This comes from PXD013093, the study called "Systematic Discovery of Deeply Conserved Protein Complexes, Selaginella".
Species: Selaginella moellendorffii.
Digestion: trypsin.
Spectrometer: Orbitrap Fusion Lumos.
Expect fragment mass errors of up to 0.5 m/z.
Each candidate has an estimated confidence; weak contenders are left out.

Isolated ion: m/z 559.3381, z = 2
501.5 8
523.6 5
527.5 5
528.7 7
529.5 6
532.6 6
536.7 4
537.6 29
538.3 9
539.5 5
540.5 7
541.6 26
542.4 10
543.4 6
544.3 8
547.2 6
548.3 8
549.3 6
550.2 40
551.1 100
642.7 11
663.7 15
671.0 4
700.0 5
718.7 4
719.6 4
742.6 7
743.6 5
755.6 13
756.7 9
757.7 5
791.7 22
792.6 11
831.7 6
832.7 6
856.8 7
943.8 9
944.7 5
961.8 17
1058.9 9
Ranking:
1. RGLTTILTSR (prob. 0.75)
2. RGITTILTSR (prob. 0.20)
The sequence fits with Ile and with Leu.
Measured neutral mass: 1116.662 Da
Fragment matches under the best match:
550.2,p-H2O++
642.7,b6
755.6,b7
791.7,y7
792.6,y7 M+1
856.8,b8
943.8,b9
961.8,y9